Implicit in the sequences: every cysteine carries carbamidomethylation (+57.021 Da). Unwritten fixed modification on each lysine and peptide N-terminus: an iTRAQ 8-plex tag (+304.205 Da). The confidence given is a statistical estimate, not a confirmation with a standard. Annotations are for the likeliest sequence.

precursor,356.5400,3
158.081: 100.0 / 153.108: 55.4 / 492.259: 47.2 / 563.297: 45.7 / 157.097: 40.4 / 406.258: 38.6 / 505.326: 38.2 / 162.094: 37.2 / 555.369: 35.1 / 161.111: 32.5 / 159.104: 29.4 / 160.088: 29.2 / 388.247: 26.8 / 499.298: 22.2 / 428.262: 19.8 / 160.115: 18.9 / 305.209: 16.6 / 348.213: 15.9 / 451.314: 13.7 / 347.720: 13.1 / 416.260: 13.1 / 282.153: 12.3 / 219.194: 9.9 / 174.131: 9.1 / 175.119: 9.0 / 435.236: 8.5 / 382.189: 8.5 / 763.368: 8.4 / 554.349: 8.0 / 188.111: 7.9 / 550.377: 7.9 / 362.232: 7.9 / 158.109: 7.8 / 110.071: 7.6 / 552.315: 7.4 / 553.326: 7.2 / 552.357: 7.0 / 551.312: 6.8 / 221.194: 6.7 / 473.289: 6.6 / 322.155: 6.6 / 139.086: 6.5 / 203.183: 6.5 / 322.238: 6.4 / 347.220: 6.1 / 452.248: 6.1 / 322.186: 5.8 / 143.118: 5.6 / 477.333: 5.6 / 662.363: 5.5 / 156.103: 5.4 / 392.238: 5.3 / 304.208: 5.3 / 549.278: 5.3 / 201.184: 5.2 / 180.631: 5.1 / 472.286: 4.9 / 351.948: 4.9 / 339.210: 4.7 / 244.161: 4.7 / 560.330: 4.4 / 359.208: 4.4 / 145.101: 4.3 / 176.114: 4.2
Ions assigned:
175.119: y1
322.155: y2
435.236: y3
492.259: y4
563.297: y5
282.153: y5++
662.363: y6
406.258: b1
505.326: b2
428.262: y4-CH4SO
499.298: y5-CH4SO
477.333: a2
Proposed peptide: TVAGLM[Oxidation]R
How sure: 0.90
Molecular formula: C38[13C]7H82N13[15N]O13S
Mass error: -12.2 ppm
Intensity explained: 27%
Bond coverage: 6 of 6
Organism: Phaeodactylum tricornutum

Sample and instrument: Taxon: Phaeodactylum tricornutum. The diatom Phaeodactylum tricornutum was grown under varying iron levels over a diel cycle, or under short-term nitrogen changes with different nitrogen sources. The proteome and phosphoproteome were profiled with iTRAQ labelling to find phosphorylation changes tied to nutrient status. Peptides were generated by digestion with trypsin. Measurements were performed with LTQ Orbitrap Velos as the instrument.